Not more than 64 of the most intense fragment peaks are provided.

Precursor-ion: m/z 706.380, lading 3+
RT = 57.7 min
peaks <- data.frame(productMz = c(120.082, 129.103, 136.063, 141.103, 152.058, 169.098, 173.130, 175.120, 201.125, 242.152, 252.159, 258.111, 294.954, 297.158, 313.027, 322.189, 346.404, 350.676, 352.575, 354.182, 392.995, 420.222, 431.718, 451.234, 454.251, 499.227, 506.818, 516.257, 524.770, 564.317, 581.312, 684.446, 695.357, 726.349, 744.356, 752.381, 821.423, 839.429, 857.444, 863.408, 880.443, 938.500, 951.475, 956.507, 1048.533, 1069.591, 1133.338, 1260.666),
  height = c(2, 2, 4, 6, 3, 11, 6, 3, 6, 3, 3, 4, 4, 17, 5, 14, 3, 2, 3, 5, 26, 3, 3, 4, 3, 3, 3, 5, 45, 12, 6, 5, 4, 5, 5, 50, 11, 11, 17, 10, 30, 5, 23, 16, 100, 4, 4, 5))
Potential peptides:
1. SLGQEQTIVLPAQGMIEFR, 0.99
Modifications: none
Molecular formula: C93H153N25O29S
Explained intensity: 82%
From protein: Purine-rich element-binding protein gamma (PURG, Q9UJV8)
Species: Homo sapiens
Order taken from the database: S1-L2, G3-T7
Fragment ions: 120.082 imm F, 141.103 int(PA-CO), 169.098 int(PA), 173.130 a2, 175.120 y1, 201.125 b2, 258.111 int(QE), 297.158 int(PAQ), 322.189 y2, 354.182 int(PAQG), 431.718 y7-H2O++, 451.234 y3, 516.257 y9-NH3++, 524.770 y9++, 564.317 y4, 581.312 y10++, 695.357 y5, 726.349 b7-H2O, 744.356 b7, 752.381 y6, 839.429 b8-H2O, 857.444 b8, 863.408 y7-NH3, 880.443 y7, 938.500 b9-H2O, 951.475 y8, 956.507 b9, 1048.533 y9, 1069.591 b10

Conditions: The sample was taken from Homo sapiens. The technique used to fragment the peptides was HCD.